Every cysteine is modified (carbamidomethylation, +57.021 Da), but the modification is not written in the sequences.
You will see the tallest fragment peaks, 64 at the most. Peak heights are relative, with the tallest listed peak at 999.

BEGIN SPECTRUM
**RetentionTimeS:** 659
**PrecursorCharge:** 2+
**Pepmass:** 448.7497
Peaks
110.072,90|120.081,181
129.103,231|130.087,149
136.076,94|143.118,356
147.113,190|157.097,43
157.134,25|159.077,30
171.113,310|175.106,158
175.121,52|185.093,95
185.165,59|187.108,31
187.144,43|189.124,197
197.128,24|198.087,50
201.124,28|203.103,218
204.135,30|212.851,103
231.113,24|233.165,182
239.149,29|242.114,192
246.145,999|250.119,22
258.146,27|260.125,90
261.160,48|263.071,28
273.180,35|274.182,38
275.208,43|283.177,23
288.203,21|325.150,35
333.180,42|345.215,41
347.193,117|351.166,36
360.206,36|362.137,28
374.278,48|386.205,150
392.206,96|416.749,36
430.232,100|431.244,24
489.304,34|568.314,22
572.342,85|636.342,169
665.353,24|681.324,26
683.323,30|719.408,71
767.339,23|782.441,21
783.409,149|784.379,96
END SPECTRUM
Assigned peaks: 120.08 [immonium F], 129.10 [y1-H2O], 130.09 [y1-NH3], 147.11 [y1], 233.17 [a2], 261.16 [b2], 275.21 [y2], 360.21 [y6-CH4SO 2+], 362.14 [internal M[Oxidation]DV], 374.28 [y3], 392.21 [y6 2+], 416.75 [precursor-CH4SO 2+], 489.30 [y4], 572.34 [y5-CH4SO], 636.34 [y5], 719.41 [y6-CH4SO], 783.41 [y6]
Candidates:
- LFM[Oxidation]DVKK	99%
Monoisotopic mass: 895.4837 Da | Error: +1.2 ppm | Share of listed intensity explained: 29% | Bonds covered: 6 of 6 | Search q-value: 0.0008 | Taxon: Danio rerio | Observed mass: 895.485 Da | Order not fixed by the main ion series: none

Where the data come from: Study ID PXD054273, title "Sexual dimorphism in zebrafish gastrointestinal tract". The biological material was derived from Danio rerio. Sample details: material: gastrointestinal tract. The peptides result from digestion with trypsin. Fragmentation by HCD; spectra measured on Q Exactive HF.